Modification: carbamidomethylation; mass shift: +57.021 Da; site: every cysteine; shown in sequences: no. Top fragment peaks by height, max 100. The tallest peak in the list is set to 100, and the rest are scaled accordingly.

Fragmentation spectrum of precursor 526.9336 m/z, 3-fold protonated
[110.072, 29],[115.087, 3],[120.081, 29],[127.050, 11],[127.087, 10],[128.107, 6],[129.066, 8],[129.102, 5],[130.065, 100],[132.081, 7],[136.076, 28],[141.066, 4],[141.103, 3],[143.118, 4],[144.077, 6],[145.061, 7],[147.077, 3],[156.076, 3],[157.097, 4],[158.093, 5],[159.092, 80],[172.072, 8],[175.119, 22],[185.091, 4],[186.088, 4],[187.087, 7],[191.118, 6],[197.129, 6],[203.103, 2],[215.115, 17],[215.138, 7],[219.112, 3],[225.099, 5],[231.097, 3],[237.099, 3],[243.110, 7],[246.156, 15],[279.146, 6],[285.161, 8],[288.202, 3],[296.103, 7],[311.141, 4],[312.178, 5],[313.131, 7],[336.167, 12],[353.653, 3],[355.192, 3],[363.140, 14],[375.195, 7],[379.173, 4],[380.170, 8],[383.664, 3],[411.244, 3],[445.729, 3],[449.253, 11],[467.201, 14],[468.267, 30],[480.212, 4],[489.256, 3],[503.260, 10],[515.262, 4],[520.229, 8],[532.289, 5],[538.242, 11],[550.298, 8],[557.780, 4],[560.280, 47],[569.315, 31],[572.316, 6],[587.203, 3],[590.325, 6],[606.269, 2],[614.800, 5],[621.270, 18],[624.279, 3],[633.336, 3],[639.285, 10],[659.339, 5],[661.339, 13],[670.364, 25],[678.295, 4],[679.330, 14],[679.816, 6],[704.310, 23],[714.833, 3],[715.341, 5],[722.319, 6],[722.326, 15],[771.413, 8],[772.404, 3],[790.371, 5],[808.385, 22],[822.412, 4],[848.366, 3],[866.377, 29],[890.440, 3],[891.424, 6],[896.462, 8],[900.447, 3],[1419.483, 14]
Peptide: (fo)-IHGITEETTTGVHR
Certainty: 90%
PTMs: formylation on the N-terminus; Molecular formula: C66H107N21O24; Theoretical neutral mass: 1577.7798 Da; Precursor error: -0.5 ppm; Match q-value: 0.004; Protein match: Adenosylhomocysteinase (ahcY, Q9I685); Location: 158-171; Protein's organism: Pseudomonas aeruginosa; Precursor neutral mass: 1577.779 Da
Peaks accounted for:
immonium H	110.072
y1-17	158.093
y1	175.119
b2	279.146
y5^2	285.161
y2	312.178
b3	336.167
y3	411.244
b4	449.253
y4	468.267
b5-18	532.289
b5	550.298
y5	569.315
b6-18	661.339
y6	670.364
y7	771.413
b7-18	790.371
b7	808.385
b8-18	891.424
y8	900.447

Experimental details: The sample analysed here came from Pseudomonas aeruginosa BWHPSA046. The sample: strain: PAO1; material: total cell lysate; extract: streptavidin enrichment of desthiobiotin-clicked proteins. Enzymatic digestion was performed using trypsin. The spectra were recorded on Q Exactive Plus. Fragment m/z values are singly charged equivalents where a charge could be assigned, and as recorded otherwise.